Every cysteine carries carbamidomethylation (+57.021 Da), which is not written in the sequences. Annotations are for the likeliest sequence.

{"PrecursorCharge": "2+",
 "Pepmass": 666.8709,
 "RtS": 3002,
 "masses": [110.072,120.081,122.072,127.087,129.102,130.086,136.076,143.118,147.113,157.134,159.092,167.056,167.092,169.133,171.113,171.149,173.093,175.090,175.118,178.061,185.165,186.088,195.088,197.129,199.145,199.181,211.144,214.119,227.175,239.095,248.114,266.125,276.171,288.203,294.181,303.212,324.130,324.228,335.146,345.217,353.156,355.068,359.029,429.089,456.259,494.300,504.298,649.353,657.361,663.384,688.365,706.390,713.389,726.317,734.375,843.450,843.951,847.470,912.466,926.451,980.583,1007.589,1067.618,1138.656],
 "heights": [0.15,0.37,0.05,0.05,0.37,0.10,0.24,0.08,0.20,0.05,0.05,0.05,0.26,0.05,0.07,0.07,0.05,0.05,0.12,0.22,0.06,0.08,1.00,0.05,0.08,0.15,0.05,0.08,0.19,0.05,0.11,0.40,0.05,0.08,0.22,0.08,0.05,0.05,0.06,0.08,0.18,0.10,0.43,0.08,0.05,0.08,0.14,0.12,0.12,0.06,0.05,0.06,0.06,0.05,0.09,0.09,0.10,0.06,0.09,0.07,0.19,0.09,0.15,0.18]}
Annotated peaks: 195.09: b2, 266.13: b3, 120.08: imm(F), 129.10: y1-H2O, 167.09: a2, 136.08: imm(Y), 294.18: y2, 147.11: y1, 227.18: int LI, 980.58: y8, 1138.66: y10, 353.16: b4, 1067.62: y9, 110.07: imm(H), 199.18: int LI-CO, 657.36: y5, 248.11: b3-H2O, 130.09: y1-NH3, 494.30: y4, 335.15: b4-H2O, 211.14: int PL, 324.23: int PLI, 276.17: y2-H2O
Rank 1: GHASPLIYSIFK
Est. probability: 99%
Mods: none; Theoretical neutral mass: 1331.7238 Da; Share of listed intensity explained: 59%; Backbone bonds with an ion: 7 of 11; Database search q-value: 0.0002; Protein match: Transketolase (TK) (tktB, Q0RP63); Position in protein: 35-46; Taxon: Frankia alni

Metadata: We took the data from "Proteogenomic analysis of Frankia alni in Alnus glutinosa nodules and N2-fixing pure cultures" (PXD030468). Sample: Frankia alni. Sample conditions: strain: ACN14a. Peptides were generated by digestion with trypsin. MS used: Q Exactive HF.